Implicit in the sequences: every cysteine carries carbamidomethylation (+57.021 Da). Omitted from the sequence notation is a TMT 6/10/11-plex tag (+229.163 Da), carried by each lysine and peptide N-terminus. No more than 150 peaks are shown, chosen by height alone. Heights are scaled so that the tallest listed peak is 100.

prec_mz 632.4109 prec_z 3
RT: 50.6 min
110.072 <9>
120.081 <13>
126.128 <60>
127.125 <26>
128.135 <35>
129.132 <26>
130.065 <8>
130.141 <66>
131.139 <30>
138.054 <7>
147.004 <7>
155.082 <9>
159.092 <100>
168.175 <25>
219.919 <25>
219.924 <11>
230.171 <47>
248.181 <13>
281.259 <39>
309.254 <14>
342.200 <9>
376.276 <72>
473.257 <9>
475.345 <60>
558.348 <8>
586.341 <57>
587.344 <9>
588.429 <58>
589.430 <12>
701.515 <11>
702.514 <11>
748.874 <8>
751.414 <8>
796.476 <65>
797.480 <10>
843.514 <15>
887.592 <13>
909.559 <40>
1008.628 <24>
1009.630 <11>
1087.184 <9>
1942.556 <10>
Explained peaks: 376.276 = y1+ +K, 475.345 = y2+ +V, 588.429 = y3+ +L, 701.515 = y4+ +L, 887.592 = y5+ +W, 473.257 = b2+ +EN, 586.341 = b3+ +L, 796.476 = b5+ +PL, 909.559 = b6+ +I, 1008.628 = b7+ +V, 558.348 = a3+, 159.092 = immonium W, 230.171 = whole tag, 126.128 = reporter ion, 127.125 = reporter ion, 128.135 = reporter ion, 129.132 = reporter ion, 130.141 = reporter ion, 131.139 = reporter ion, 587.344 = b3+ isotope, 589.430 = y3+ isotope, 797.480 = b5+ isotope, 1009.630 = b7+ isotope
Proposed sequence: ENLPLIVWLLVK
Conf.: 99%
Other possibilities: nothing close
Elemental formula: C87[13C]8H157N17[15N]2O20 | Monoisotopic mass: 1894.2061 Da | Error: +2.5 ppm | Intensity explained: 77% | Bonds covered: 9 of 11 | Species: Homo sapiens

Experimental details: The sample material stems from Homo sapiens. Proteins were digested with trypsin. Ions fragmented via HCD.